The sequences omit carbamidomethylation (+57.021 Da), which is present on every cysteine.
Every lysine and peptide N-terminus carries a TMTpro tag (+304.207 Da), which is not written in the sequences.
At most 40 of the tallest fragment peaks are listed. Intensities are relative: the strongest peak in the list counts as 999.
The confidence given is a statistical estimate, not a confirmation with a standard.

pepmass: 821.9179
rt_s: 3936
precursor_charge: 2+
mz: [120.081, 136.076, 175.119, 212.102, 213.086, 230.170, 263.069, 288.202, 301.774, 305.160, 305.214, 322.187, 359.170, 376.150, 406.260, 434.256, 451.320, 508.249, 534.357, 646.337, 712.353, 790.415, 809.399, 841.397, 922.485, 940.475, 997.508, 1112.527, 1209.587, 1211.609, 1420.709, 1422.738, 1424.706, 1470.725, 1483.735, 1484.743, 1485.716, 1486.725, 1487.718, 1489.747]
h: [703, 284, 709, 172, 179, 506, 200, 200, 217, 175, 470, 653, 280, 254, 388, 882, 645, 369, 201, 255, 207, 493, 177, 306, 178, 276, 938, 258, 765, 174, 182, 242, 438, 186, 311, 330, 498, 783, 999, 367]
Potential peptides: {"EPDYLVNGEFR": "very likely"}
PTMs: only the fixed ones
Molecular formula: C68[13C]7H112N16[15N]2O23
Calculated mass: 1641.8323 Da
Error: -6.7 ppm
Intensity explained: 48%
Cleavages seen: 8 of 10
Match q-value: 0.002
Measured neutral mass: 1641.821 Da
Fragment ions: 120.081 -> F immonium; 136.076 -> Y immonium; 175.119 -> y1; 213.086 -> internal PD; 305.160 -> y2-NH3; 305.214 -> whole tag; 322.187 -> y2; 376.150 -> internal PDY; 406.260 -> a1; 434.256 -> b1; 508.249 -> y4; 646.337 -> b3; 809.399 -> b4; 922.485 -> b5; 997.508 -> y8; 1112.527 -> y9; 1209.587 -> y10

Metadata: Sample: Arabidopsis thaliana. For digestion, trypsin was used. The peptide ions were fragmented by HCD; the mass spectrometer was Q Exactive HF.